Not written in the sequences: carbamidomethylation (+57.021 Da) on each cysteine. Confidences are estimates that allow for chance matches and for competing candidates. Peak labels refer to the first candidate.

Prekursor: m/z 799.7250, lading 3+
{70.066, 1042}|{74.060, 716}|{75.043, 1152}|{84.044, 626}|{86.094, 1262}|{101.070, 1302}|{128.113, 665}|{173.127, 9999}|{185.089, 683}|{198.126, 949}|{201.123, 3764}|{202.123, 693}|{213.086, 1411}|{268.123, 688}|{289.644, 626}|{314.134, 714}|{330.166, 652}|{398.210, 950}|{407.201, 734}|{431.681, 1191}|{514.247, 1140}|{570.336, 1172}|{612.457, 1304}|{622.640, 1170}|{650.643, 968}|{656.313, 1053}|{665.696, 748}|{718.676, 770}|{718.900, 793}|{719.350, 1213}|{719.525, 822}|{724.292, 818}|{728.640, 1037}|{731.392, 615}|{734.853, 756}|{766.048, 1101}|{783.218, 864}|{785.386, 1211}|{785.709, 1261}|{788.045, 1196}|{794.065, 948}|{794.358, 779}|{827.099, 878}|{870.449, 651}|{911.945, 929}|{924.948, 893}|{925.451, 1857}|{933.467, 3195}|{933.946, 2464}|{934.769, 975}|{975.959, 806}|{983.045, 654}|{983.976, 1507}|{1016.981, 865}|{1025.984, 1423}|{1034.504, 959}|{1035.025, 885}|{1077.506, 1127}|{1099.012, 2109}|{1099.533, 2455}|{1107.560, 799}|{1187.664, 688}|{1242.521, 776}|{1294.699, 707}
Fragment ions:
immonium P	70.066
a1	74.060
immonium E-H2O	84.044
immonium L/I	86.094
a2	173.127
b2	201.123
b3	330.166
y3	407.201
b5-H2O	514.247
y12(2+)	734.853
y15-NH3(2+)	924.948
y15-NH3(2+) M+1	925.451
y15(2+)	933.467
y16(2+)	983.976
y17-NH3(2+)	1025.984
y17(2+)	1034.504
y18(2+)	1099.012
y10	1242.521
Leading candidate: TVETTPK(carb)ELLSFFHDMATMR (prob. 40%)
Neutral mass: 2396.153 Da

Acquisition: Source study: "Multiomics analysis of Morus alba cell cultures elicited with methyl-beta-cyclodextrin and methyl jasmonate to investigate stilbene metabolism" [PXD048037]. This one is from Morus alba. The proteins underwent trypsin digestion. MS/MS on 6550 iFunnel Q-TOF LC/MS, fragmentation by CID.